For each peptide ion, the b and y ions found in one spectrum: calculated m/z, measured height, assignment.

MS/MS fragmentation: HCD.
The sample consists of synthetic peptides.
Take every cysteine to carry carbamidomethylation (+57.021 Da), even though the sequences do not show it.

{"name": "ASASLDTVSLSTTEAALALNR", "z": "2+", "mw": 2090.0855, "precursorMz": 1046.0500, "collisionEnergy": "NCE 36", "data": [[159.076, 14, "b2"], [175.119, 27, "y1"], [230.114, 6, "b3"], [289.162, 6, "y2"], [317.146, 13, "b4"], [402.246, 12, "y3"], [473.283, 26, "y4"], [586.367, 14, "y5"], [657.404, 10, "y6"], [728.441, 29, "y7"], [745.373, 3, "b8"], [857.484, 13, "y8"], [958.532, 19, "y9"], [1059.579, 25, "y10"], [1146.611, 73, "y11"], [1259.695, 25, "y12"], [1346.727, 100, "y13"], [1445.796, 26, "y14"], [1546.844, 17, "y15"], [1661.870, 17, "y16"]]}

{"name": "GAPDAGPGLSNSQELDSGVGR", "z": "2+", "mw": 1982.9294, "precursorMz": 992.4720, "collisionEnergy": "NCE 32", "data": [[175.119, 14, "y1"], [226.119, 4, "b3"], [232.140, 35, "y2"], [331.209, 5, "y3"], [341.146, 30, "b4"], [388.230, 21, "y4"], [412.183, 17, "b5"], [469.204, 11, "b6"], [475.262, 100, "y5"], [590.289, 42, "y6"], [623.278, 4, "b8"], [703.373, 32, "y7"], [736.362, 10, "b9"], [758.374, 86, "y15(2+)"], [786.884, 33, "y16(2+)"], [822.403, 9, "y17(2+)"], [823.394, 5, "b10"], [832.416, 27, "y8"], [928.443, 85, "y19(2+)"], [960.474, 19, "y9"], [963.961, 1, "y20(2+)"], [1024.469, 2, "b12"], [1047.506, 34, "y10"], [1161.549, 36, "y11"], [1248.582, 98, "y12"], [1361.666, 15, "y13"], [1418.687, 15, "y14"], [1515.740, 47, "y15"], [1572.761, 40, "y16"], [1643.798, 8, "y17"], [1758.825, 5, "y18"]]}

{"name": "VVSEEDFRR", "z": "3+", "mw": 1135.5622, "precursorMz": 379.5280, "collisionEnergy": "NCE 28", "data": [[175.119, 28, "y1"], [199.144, 7, "b2"], [239.648, 47, "y3(2+)"], [297.161, 10, "y4(2+)"], [331.220, 1, "y2"], [361.683, 16, "y5(2+)"], [426.204, 7, "y6(2+)"], [469.720, 100, "y7(2+)"], [478.288, 5, "y3"], [519.254, 37, "y8(2+)"], [593.315, 2, "y4"], [722.358, 2, "y5"], [938.433, 1, "y7"]]}

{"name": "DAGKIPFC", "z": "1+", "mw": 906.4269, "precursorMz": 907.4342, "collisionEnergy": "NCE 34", "data": [[179.048, 28, "y1"], [187.071, 9, "b2"], [244.093, 8, "b3"], [326.117, 31, "y2"], [372.188, 51, "b4"], [423.170, 75, "y3"], [485.272, 100, "b5"], [536.254, 12, "y4"], [582.325, 2, "b6"], [729.393, 2, "b7"]]}